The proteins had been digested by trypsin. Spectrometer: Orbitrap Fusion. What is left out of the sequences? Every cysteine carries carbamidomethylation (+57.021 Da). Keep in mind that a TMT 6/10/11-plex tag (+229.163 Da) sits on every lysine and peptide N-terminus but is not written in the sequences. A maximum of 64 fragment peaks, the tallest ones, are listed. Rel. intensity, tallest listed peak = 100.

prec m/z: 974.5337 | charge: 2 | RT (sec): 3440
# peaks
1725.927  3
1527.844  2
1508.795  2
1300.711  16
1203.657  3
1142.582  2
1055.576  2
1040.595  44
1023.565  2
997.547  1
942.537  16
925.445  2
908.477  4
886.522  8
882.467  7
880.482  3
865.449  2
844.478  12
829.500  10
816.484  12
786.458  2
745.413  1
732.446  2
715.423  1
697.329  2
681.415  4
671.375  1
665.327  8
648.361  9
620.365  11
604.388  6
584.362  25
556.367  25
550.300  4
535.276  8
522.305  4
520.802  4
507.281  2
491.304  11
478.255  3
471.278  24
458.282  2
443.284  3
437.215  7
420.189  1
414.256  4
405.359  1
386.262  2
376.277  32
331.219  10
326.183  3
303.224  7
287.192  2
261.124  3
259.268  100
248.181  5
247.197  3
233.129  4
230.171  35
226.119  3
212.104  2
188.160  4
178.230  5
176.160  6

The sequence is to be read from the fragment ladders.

Neutral precursor mass: 1947.053 Da, from m/z 974.5337 at charge 2+.

In the y series, reading runs from the C-terminus and begins at water plus a proton (19.018):
y1 376.277: +357.259 = K(+229.16)
y2 491.304: +115.027 = D
y3 604.388: +113.084 = L/I
y4 732.446: +128.058 = Q
y5 829.500: +97.054 = P
y6 886.522: +57.022 = G
y8 1040.595: +154.073 = possibly G + P
y9 1203.657: +163.062 = Y
y10 1300.711: +97.054 = P
Gap from the last y ion to MH+: 647.35 = an unread stretch

b series read N-terminus first; origin at a proton (1.007):
b1 331.219: +330.212 = T with the terminal +229.16
b2 478.255: +147.036 = M(+15.99)
b3 535.276: +57.021 = G
b4 648.361: +113.085 = L/I
b5 745.413: +97.052 = P
b6 908.477: +163.064 = Y

These steps get as far as TM(ox)GLPY<154.073>GPQLDK, leaving the gaps open. I and L are not distinguished.

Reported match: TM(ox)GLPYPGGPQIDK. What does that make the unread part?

154.073: PG, 154.074 by calculation
The peptide's calculated mass is 1947.054 Da.

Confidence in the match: 99%
Labelled peaks:
PGG internal: 212.104
intact tag: 230.171
a1+: 303.224
b1+: 331.219
y1+: 376.277
b2-CH4SO+: 414.256
PGGPQ internal: 437.215
b3-CH4SO+: 471.278
b2+: 478.255
y2+: 491.304
a3+: 507.281
y8++: 520.802
b3+: 535.276
PGGPQI internal: 550.300
b4-CH4SO+: 584.362
y3+: 604.388
a4+: 620.365
b4+: 648.361
b5-CH4SO+: 681.415
y4-NH3+: 715.423
y4+: 732.446
b5+: 745.413
y5+: 829.500
b6-CH4SO+: 844.478
a6+: 880.482
y6+: 886.522
b6+: 908.477
prec-CH4SO++: 942.537
y8-NH3+: 1023.565
y8+: 1040.595
b9-CH4SO+: 1055.576
y9+: 1203.657
y10+: 1300.711
b13-CH4SO+: 1508.795